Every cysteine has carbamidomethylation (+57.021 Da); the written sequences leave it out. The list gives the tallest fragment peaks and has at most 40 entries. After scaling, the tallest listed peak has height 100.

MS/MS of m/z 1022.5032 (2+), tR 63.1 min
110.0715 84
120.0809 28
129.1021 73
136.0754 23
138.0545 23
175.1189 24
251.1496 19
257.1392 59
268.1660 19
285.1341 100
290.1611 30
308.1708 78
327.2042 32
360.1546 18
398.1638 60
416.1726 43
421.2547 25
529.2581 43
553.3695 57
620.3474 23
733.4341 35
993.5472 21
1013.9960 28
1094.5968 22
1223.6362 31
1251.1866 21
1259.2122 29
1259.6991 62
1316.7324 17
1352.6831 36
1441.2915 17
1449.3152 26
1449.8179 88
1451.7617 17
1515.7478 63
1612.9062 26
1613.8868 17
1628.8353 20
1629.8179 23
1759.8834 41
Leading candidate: HFMIYEETSGMLLFLGR (confident, 99%)
Molecular formula: C94H142N22O25S2; Monoisotopic mass: 2042.9958 Da; Mass error: -1.9 ppm; Matched intensity: 48%; Bonds covered: 8 of 16; Protein match: Protein Z-dependent protease inhibitor (SERPINA10, Q9UK55); Taxon: Homo sapiens; Precursor neutral mass: 2042.992 Da
Peak labels: immonium H = 110.0715, immonium F = 120.0809, immonium Y = 136.0754, y1+ = 175.1189, a2+ = 257.1392, b2+ = 285.1341, b3-H2O+ = 398.1638, b3+ = 416.1726, b4+ = 529.2581, y9+ = 993.5472, precursor-NH3++ = 1013.9960, y10+ = 1094.5968, y11+ = 1223.6362, y12+ = 1352.6831, y13+ = 1515.7478, y14+ = 1628.8353, y15+ = 1759.8834

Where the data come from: The specimen is from Homo sapiens. Fragmentation type: HCD.